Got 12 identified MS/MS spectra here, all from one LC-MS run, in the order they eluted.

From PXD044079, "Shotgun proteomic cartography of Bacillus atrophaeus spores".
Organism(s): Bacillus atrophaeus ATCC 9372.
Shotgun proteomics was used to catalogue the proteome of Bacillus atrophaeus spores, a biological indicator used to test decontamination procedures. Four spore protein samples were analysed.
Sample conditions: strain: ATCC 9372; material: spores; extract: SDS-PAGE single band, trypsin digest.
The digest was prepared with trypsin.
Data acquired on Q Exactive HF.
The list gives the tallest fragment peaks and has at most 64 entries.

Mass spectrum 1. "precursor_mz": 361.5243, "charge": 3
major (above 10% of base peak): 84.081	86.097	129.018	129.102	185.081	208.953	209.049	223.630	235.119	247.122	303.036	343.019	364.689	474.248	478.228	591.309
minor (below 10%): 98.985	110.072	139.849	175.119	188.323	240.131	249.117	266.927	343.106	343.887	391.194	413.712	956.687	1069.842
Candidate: EKPHLSSER
Certainty: 99%
Close rivals: n/a
Modifications: none | Chemical formula: C45H75N15O16 | Precursor mass error: -0.5 ppm | Explained intensity: 30% | From protein: Efflux transporter (BATR1942_03125, A0ABM5LUR3) | Location: 403-411 | Residues whose order the peaks leave open: E1-P3, S7-E8
Fragment ions: y4 478.23 | L/I immonium 86.10 | y5 591.31 | y6++ 364.69 | K-NH3 immonium 84.08 | b4-H2O 474.25 | y1 175.12 | H immonium 110.07 | b2-H2O 240.13 | y3 391.19

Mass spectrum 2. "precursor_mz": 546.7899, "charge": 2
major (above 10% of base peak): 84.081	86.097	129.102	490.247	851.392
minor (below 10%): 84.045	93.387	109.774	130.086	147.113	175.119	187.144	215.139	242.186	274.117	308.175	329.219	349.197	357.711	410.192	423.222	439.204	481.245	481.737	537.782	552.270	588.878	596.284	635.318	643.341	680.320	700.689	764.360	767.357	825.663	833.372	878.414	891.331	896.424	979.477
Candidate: IKSETMVER
Certainty: 99%
Close rivals: n/a
Modifications: none | Chemical formula: C45H81N13O16S | Precursor mass error: +0.7 ppm | Explained intensity: 49% | From protein: GTPase HflX (hflX, A0ABN3Z9Y5) | Location: 382-390 | Residues whose order the peaks leave open: T5-E8
Fragment ions: y7 851.39 | y8++ 490.25 | K-NH3 immonium 84.08 | L/I immonium 86.10 | b2 242.19 | y5 635.32 | y6 764.36 | y1 175.12 | precursor-H2O++ 537.78 | y8-NH3++ 481.74 | y8-H2O++ 481.25 | b3 329.22 | E-H2O immonium 84.05
Looks chimeric with: KEKDAAVQSQEFEK, charge 3, m/z 546.28; its peaks: y1 147.11 | y3 423.22 | y4 552.27 | b6 643.34 | y5 680.32 | y6 767.36

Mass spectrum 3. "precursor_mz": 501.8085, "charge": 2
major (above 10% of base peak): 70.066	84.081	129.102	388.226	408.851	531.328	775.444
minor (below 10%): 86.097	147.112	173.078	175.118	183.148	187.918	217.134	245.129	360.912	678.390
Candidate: KVPFKVER
Certainty: 99%
Close rivals: n/a
Modifications: none | Chemical formula: C47H79N13O11 | Precursor mass error: +0.2 ppm | Explained intensity: 62% | From protein: YbbR-like domain-containing protein (BATR1942_19535, A0ABN3ZH51) | Location: 236-243 | Residues whose order the peaks leave open: K1-V2, K5-E7
Fragment ions: y6 775.44 | y6++ 388.23 | K-NH3 immonium 84.08 | y4 531.33 | P immonium 70.07 | y1 175.12 | int PF-CO 217.13 | int PF 245.13 | y5 678.39

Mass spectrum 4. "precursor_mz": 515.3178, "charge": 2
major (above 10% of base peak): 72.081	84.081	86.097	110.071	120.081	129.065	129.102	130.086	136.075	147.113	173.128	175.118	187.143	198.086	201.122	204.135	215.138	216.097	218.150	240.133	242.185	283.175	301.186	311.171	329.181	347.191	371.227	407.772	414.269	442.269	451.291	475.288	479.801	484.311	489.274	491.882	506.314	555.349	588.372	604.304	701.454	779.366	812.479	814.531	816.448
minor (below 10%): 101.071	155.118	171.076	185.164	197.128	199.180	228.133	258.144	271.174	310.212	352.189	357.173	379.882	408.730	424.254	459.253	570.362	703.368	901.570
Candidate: AGSLILKEAK
Certainty: 99%
Close rivals: n/a
Modifications: none | Chemical formula: C46H84N12O14 | Precursor mass error: -1.9 ppm | Explained intensity: 73% | From protein: Oxidoreductase (BATR1942_16265, A0ABM5M227) | Location: 12-21 | Residues whose order the peaks leave open: none
Fragment ions: L/I immonium 86.10 | y5 588.37 | y6 701.45 | y1-H2O 129.10 | y2 218.15 | K-NH3 immonium 84.08 | b3 216.10 | b4 329.18 | y1 147.11 | b5 442.27 | y9++ 479.80 | y4 475.29 | y8++ 451.29 | b4-H2O 311.17 | y1-NH3 130.09 | b2 129.07 | a4 301.19 | precursor-H2O++ 506.31 | y3 347.19 | b8 812.48 | int KE-H2O 240.13 | y2-NH3 201.12 | a5 414.27 | y7++ 407.77 | y7 814.53 | int LK 242.19 | b6 555.35 | int ILKE 484.31 | b3-H2O 198.09 | int LKE 371.23 | b5-H2O 424.25 | y5-H2O 570.36 | y8 901.57 | a2 101.07 | int KE 258.14

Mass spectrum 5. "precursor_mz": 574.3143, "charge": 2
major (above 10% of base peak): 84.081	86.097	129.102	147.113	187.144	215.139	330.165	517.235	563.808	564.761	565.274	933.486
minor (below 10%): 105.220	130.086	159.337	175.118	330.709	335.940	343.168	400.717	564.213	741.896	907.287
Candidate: TLDALEETKK
Certainty: 90%
Close rivals: n/a
Modifications: none | Chemical formula: C49H86N12O19 | Precursor mass error: +0.7 ppm | Explained intensity: 69% | From protein: Short chain dehydrogenase (BATR1942_04800, A0ABN3Z8U5) | Location: 36-45 | Residues whose order the peaks leave open: T1-L2, A4-K9
Fragment ions: a2 187.14 | y8 933.49 | y1-H2O 129.10 | K-NH3 immonium 84.08 | L/I immonium 86.10 | b2 215.14 | b3 330.17 | y1 147.11 | y1-NH3 130.09

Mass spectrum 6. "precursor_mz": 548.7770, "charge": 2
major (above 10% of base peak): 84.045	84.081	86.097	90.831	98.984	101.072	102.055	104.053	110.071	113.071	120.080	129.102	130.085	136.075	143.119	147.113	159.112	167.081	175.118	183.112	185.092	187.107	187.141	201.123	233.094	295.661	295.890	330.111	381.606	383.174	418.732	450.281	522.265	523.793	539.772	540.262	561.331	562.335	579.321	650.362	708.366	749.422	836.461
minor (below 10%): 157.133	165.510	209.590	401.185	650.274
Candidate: EMSVAEFRK
Certainty: 99%
Close rivals: n/a
Modifications: none | Chemical formula: C47H77N13O15S | Precursor mass error: +1.1 ppm | Explained intensity: 52% | From protein: Isoleucine--tRNA ligase (ileS, A0ABM5LW45) | Location: 115-123 | Residues whose order the peaks leave open: E1-M2, F7-R8
Fragment ions: y1-H2O 129.10 | y5 650.36 | y7 836.46 | K-NH3 immonium 84.08 | a2 233.09 | y3 450.28 | y4 579.32 | b3-H2O 330.11 | y1 147.11 | a1 102.06 | y6 749.42 | M immonium 104.05 | y7++ 418.73 | precursor-H2O++ 539.77 | E-H2O immonium 84.05 | F immonium 120.08 | y1-NH3 130.09 | precursor-NH3++ 540.26

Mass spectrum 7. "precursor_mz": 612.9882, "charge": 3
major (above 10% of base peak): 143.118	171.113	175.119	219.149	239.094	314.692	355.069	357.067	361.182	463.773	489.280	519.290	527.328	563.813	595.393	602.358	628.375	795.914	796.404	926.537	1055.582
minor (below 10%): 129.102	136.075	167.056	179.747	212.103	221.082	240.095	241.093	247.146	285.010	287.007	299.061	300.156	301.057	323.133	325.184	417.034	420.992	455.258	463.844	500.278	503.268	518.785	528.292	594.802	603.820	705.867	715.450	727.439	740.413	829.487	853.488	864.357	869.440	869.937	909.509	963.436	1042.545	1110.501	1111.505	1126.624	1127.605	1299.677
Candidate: VFYQEKADEVPVREK
Certainty: 90%
Close rivals: n/a
Modifications: none | Chemical formula: C83H129N21O26 | Precursor mass error: +0.5 ppm | Explained intensity: 17% | From protein: DNA-directed RNA polymerase subunit epsilon (rpoY, A0ABN3Z7T3) | Location: 5-19 | Residues whose order the peaks leave open: Y3-Q4, E5-K6, A7-E9, P11-K15
Fragment ions: y5 628.38 | a2 219.15 | y13++ 795.91 | y5++ 314.69 | y1-H2O 129.10 | y14++ iso1 869.94 | b2 247.15 | y12-NH3++ 705.87 | y14++ 869.44 | y9 1042.55 | b9 iso1 1111.51 | y6 727.44 | b9 1110.50 | y11 1299.68 | Y immonium 136.08
Looks chimeric with: VAEPNLLKGER, charge 2, m/z 613.35; its peaks: b2 171.11 | y1 175.12 | b3 300.16 | y3 361.18 | y5 602.36 | y7 829.49 | y8 926.54 | y9 1055.58 | y10 1126.62

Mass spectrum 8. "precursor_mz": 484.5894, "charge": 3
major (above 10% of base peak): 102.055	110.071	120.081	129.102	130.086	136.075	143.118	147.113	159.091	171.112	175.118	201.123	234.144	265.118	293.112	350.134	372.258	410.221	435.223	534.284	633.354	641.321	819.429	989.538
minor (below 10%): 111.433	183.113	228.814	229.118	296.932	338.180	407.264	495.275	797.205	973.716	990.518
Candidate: GIYEGIWVGKDSK
Certainty: 99%
Close rivals: n/a
Modifications: none | Chemical formula: C67H102N16O20 | Precursor mass error: +0.5 ppm | Explained intensity: 73% | From protein: non-reducing end alpha-L-arabinofuranosidase (BATR1942_12015, A0ABM5LZJ5) | Location: 32-44 | Residues whose order the peaks leave open: G1-I2, Y3-E4, G5-I6, G9-D11
Fragment ions: a2 143.12 | Y immonium 136.08 | y1-H2O 129.10 | y7 819.43 | int YE 293.11 | y5 534.28 | y6 633.35 | int YE-CO 265.12 | W immonium 159.09 | y2 234.14 | y1 147.11 | y9 989.54 | y1-NH3 130.09 | b2 171.11 | int YEG 350.13 | y7++ 410.22 | E immonium 102.06 | y11++ 641.32 | y9++ 495.28

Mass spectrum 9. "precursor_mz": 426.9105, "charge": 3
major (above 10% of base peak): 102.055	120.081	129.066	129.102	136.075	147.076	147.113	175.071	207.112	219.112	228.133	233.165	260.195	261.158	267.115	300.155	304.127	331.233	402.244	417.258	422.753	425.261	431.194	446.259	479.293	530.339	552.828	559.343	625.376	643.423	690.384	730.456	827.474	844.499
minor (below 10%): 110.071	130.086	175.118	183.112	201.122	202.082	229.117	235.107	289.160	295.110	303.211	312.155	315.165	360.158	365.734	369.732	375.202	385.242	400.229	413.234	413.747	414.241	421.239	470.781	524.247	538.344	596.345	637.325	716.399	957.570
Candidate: SSFINSLINRK
Certainty: 99%
Close rivals: n/a
Modifications: none | Chemical formula: C56H95N17O17 | Precursor mass error: +0.4 ppm | Explained intensity: 56% | From protein: Probable GTP-binding protein EngB (engB, A0ABM5LZG4) | Location: 37-47 | Residues whose order the peaks leave open: none
Fragment ions: F immonium 120.08 | y7 844.50 | a2 147.08 | y4 530.34 | int FI-CO 233.17 | y6 730.46 | b2 175.07 | y8++ 479.29 | y5 643.42 | y3 417.26 | y7++ 422.75 | y9++ 552.83 | int SF-CO 207.11 | y1 147.11 | y7-NH3 827.47 | y1-H2O 129.10 | int IN 228.13 | int FI 261.16 | b3-H2O 304.13 | y8 957.57 | int INS 315.17 | int SF 235.11 | y1-NH3 130.09 | int NS 202.08 | int SL 201.12 | y10++ 596.35 | y8-NH3++ 470.78 | y6++ 365.73 | precursor-NH3+++ 421.24 | y7-NH3++ 414.24 | y3-NH3 400.23 | int FIN 375.20 | y7-H2O++ 413.75 | y2 303.21 | int SL-H2O 183.11

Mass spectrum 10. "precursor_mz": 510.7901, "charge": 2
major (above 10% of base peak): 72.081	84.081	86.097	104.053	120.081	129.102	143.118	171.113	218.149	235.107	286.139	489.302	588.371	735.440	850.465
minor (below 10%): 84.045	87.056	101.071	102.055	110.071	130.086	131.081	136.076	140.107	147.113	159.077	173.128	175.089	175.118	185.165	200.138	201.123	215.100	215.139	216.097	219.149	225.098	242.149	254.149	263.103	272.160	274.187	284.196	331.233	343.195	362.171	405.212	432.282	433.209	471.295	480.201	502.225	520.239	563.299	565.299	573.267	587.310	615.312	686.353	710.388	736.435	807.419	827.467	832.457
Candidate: AVDFVGTIAK
Certainty: 99%
Close rivals: n/a
Modifications: none | Chemical formula: C47H77N11O14 | Precursor mass error: +0.5 ppm | Explained intensity: 80% | From protein: ATP-dependent RNA helicase DbpA (dbpA, A0ABN3ZFV8) | Location: 420-429 | Residues whose order the peaks leave open: A1-V2
Fragment ions: a2 143.12 | V immonium 72.08 | b2 171.11 | y8 850.47 | L/I immonium 86.10 | y5 489.30 | y6 588.37 | b3 286.14 | y7 735.44 | F immonium 120.08 | y1-H2O 129.10 | K-NH3 immonium 84.08 | y2 218.15 | int DF-CO 235.11 | int GT-CO 131.08 | y1 147.11 | int DF 263.10 | y1-NH3 130.09 | a4 405.21 | y3 331.23 | int VDF 362.17 | b4 433.21 | y4 432.28 | int GT 159.08 | y2-H2O 200.14 | int GTI-H2O 254.15 | int GTIA 343.20 | int VD 215.10 | int GTI 272.16 | int TI 215.14 | y2-NH3 201.12 | y5-H2O 471.30 | y8-H2O 832.46

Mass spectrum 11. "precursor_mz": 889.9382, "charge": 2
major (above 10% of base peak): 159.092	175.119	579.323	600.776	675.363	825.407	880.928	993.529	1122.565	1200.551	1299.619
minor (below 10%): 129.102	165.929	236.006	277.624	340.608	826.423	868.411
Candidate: EGNERAETALEVFASR
Certainty: 90%
Close rivals: n/a
Modifications: none | Chemical formula: C74H119N23O28 | Precursor mass error: +1.3 ppm | Explained intensity: 77% | From protein: Acetate kinase (ackA, A0ABN3ZCA5) | Location: 291-306 | Residues whose order the peaks leave open: G2-E4, R5-A6, T8-E11, F13-S15
Fragment ions: precursor-H2O++ 880.93 | y15++ 825.41 | b11 1200.55 | y10 1122.57 | b11++ 600.78 | y1 175.12 | y5 579.32 | b12 1299.62 | y12++ 675.36 | y9 993.53

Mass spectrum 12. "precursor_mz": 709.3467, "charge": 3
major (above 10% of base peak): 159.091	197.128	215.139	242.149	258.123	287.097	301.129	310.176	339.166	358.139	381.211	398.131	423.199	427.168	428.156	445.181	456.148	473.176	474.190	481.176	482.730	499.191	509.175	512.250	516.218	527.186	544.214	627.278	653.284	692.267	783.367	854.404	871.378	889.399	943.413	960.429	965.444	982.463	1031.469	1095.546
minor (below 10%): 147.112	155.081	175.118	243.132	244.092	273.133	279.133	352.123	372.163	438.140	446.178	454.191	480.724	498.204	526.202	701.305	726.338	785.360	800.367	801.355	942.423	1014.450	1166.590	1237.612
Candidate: EINANEFAAALQAGVDMAYK
Certainty: 99%
Close rivals: n/a
Modifications: none | Chemical formula: C93H144N24O31S | Precursor mass error: +1.5 ppm | Explained intensity: 35% | From protein: Dihydroxyacetone/glyceraldehyde kinase (BATR1942_05715, A0ABM5LWF2) | Location: 104-123 | Residues whose order the peaks leave open: E1-I2, N3-A8
Fragment ions: y8 854.40 | y7 783.37 | y9-NH3 965.44 | a2 215.14 | int DMAY 481.18 | y2 310.18 | y5 627.28 | y9 982.46 | y4 512.25 | b3-H2O 339.17 | b6-H2O 653.28 | b9-NH3 943.41 | b8 889.40 | y9-H2O++ 482.73 | b9 960.43 | y3 381.21 | y10 1095.55 | b10 1031.47 | b10-NH3 1014.45 | y1 147.11 | y6 726.34 | y12 1237.61 | y11 1166.59 | b2 243.13 | b9-H2O 942.42